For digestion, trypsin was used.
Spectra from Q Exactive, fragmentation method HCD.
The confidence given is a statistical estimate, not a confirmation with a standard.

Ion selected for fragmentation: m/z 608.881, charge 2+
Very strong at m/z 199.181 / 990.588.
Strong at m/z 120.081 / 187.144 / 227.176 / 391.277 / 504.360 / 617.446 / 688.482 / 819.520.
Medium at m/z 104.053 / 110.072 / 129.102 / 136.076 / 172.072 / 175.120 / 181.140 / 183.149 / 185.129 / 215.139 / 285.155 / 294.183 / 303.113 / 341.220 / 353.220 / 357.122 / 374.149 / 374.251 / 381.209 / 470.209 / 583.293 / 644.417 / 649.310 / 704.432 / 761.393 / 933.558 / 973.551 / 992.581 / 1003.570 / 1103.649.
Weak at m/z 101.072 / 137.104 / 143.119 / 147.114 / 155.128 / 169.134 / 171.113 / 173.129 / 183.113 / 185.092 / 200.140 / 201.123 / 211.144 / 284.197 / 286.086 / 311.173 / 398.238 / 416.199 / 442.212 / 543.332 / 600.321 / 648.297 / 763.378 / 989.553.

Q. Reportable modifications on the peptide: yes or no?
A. Yes; a heavy SILAC label on R11.

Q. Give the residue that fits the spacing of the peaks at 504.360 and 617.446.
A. The step is 113.086; leucine or isoleucine (L/I) has residue mass 113.084 and matches it.

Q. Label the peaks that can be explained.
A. imm(M) at 104.05, IG-CO internal at 143.12, IG internal at 171.11, GN internal at 172.07, y(1) at 181.14, LP-CO internal at 183.15, AL internal at 185.13, a(2) at 199.18, LP internal at 211.14, b(2) at 227.18, b(3) at 284.20, IGN internal at 285.16, GNM internal at 303.11, GNMA internal at 374.15, y(3)-NH3 at 374.25, b(4)-NH3 at 381.21, y(3) at 391.28, b(4) at 398.24, IGNM internal at 416.20, y(4) at 504.36, b(6)-NH3 at 583.29, b(6) at 600.32, y(5) at 617.45, y(6) at 688.48, y(7) at 819.52, y(8) at 933.56, y(9)-NH3 at 973.55, y(9) at 990.59

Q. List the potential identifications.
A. LIGNMALLPIR[+6.0201] [near certain]

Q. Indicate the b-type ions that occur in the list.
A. b2, b3, b4 and b6.

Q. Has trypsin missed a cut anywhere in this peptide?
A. There are none.

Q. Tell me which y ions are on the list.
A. y1, y3, y4, y5, y6, y7, y8 and y9.